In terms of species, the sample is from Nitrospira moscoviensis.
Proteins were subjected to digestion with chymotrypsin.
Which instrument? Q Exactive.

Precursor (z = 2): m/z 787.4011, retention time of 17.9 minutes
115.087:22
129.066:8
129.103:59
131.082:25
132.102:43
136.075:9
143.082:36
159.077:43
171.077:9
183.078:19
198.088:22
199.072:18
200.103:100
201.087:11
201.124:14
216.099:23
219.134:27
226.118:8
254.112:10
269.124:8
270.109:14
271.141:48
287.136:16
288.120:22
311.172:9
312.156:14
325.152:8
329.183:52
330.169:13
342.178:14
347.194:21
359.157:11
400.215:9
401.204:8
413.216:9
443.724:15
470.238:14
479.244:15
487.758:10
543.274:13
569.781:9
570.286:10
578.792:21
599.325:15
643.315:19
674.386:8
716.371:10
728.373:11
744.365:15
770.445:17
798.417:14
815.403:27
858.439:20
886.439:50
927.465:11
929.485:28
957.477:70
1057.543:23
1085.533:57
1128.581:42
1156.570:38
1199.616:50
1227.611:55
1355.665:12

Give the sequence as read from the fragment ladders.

Charge 2+ and m/z 787.4011 put the neutral mass of the precursor at 1572.788 Da.

y ions, from the C-terminus, starting at water plus a proton (19.018):
y1 132.102: +113.084 = L/I
y2 219.134: +87.032 = S
y3 347.194: +128.060 = Q
Final y -> MH+: 1226.60 = unidentified residues

b series, read from the N-terminus, beginning at a proton (1.007):
b2 159.077: +158.070 = a gap that could be A + S, or G + T
b3 288.120: +129.043 = E
b4 359.157: +71.037 = A
b6 643.315: +284.158 = a gap that could be Q + R
b7 744.365: +101.050 = T
b8 815.403: +71.038 = A
b9 886.439: +71.036 = A
b10 957.477: +71.038 = A
b11 1085.533: +128.056 = Q
b12 1156.570: +71.037 = A
b13 1227.611: +71.041 = A
b14 1355.665: +128.054 = Q
Beyond the last b ion, up to the whole peptide (MH+, less water): 200.12 = a gap that could be L/I + S, or T + V

The steps fix <158.070>EA<284.158>TAAAQAAQSL, where a mass stands for residues that they leave open. L is written for L/I.

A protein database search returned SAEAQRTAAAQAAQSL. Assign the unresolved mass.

SA accounts for the 158.070 gap (calc. 158.069).
QR accounts for the 284.158 gap (calc. 284.160).
Its calculated mass is 1572.786 Da, and the precursor gives 1572.788.

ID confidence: 0.99
Identified fragments:
internal-AA-28: 115.087
a2: 131.082
y1: 132.102
internal-AA: 143.082
b2: 159.077
internal-AE-18: 183.078
internal-QS-18: 198.088
internal-AQ: 200.103
internal-AE: 201.087
y2-18: 201.124
internal-QS: 216.099
y2: 219.134
internal-AQS-18: 269.124
b3-18: 270.109
internal-AAQ: 271.141
internal-AQS: 287.136
b3: 288.120
y3-18: 329.183
y3-17: 330.169
internal-AAAQ: 342.178
y3: 347.194
b4: 359.157
y4-17: 401.204
b9^2: 443.724
b10-18^2: 470.238
b10^2: 479.244
b11^2: 543.274
b12-18^2: 569.781
b12-18^2 M+1: 570.286
b12^2: 578.792
b6: 643.315
a7: 716.371
b7: 744.365
b8: 815.403
a9: 858.439
b9: 886.439
a10: 929.485
b10: 957.477
a11: 1057.543
b11: 1085.533
a12: 1128.581
b12: 1156.570
a13: 1199.616
b13: 1227.611
b14: 1355.665